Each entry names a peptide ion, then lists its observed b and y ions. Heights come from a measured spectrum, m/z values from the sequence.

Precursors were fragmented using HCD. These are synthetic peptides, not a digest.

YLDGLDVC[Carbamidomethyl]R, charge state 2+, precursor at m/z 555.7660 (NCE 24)
175.119;0.018 <y1>,
277.155;0.299 <b2>,
331.668;0.003 <y5^2>,
335.150;0.034 <y2>,
392.182;0.095 <b3>,
417.692;0.011 <y7^2>,
434.218;0.055 <y3>,
449.203;0.044 <b4>,
474.234;0.027 <y8^2>,
549.245;0.194 <y4>,
562.287;0.022 <b5>,
662.329;0.046 <y5>,
677.314;0.013 <b6>,
719.350;0.218 <y6>,
776.383;0.004 <b7>,
834.377;1.000 <y7>,
936.413;0.002 <b8>,
947.461;0.090 <y8>

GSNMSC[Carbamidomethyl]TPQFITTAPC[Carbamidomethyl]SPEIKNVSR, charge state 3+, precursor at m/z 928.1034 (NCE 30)
145.061;0.019 <b2>,
175.119;0.037 <y1>,
259.104;0.198 <b3>,
262.151;0.038 <y2>,
361.219;0.024 <y3>,
390.144;0.049 <b4>,
471.772;0.066 <y8^2>,
475.262;0.068 <y4>,
477.176;0.069 <b5>,
515.288;0.051 <y9^2>,
595.303;0.029 <y10^2>,
603.357;0.102 <y5>,
643.830;0.491 <y11^2>,
679.348;0.142 <y12^2>,
716.441;0.059 <y6>,
729.872;0.059 <y13^2>,
738.255;0.030 <b7>,
780.396;0.169 <y14^2>,
836.938;0.069 <y15^2>,
910.472;0.098 <y16^2>,
942.537;0.202 <y8>,
963.366;0.025 <b9>,
974.501;0.044 <y17^2>,
1023.028;0.570 <y18^2>,
1029.569;0.121 <y9>,
1073.552;0.155 <y19^2>,
1153.567;0.094 <y20^2>,
1189.599;0.072 <y10>,
1197.083;0.173 <y21^2>,
1262.603;0.027 <y22^2>,
1286.652;1.000 <y11>,
1357.689;0.194 <y12>,
1458.737;0.143 <y13>,
1559.785;0.213 <y14>,
1672.869;0.073 <y15>

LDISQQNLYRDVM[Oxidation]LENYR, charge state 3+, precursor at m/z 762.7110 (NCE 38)
175.119;0.760 <y1>,
229.118;1.000 <b2>,
338.182;0.149 <y2>,
342.202;0.104 <b3>,
429.234;0.069 <b4>,
452.225;0.427 <y3>,
581.268;0.227 <y4>,
606.296;0.085 <y9^2>,
687.827;0.137 <y10^2>,
694.352;0.299 <y5>,
744.369;0.127 <y11^2>,
801.391;0.166 <y12^2>,
841.387;0.133 <y6>,
865.420;0.239 <y13^2>,
929.449;0.080 <y14^2>,
940.456;0.101 <y7>,
972.965;0.379 <y15^2>

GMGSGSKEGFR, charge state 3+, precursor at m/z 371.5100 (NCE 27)
175.119;0.169 <y1>,
189.069;0.074 <b2>,
318.677;0.039 <y5^2>,
322.187;0.015 <y2>,
362.193;0.053 <y6^2>,
379.209;0.149 <y3>,
390.704;0.169 <y7^2>,
434.220;0.168 <y8^2>,
462.730;1.000 <y9^2>,
528.251;0.031 <y10^2>,
636.346;0.097 <y5>,
723.378;0.045 <y6>,
780.400;0.087 <y7>

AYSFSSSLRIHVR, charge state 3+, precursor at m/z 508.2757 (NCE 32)
175.119;0.075 <y1>,
235.108;0.097 <b2>,
274.187;0.006 <y2>,
322.140;0.016 <b3>,
411.246;0.011 <y3>,
440.777;0.006 <y7^2>,
484.293;0.030 <y8^2>,
527.809;0.143 <y9^2>,
601.344;0.188 <y10^2>,
644.860;1.000 <y11^2>,
726.391;0.074 <y12^2>,
1054.612;0.004 <y9>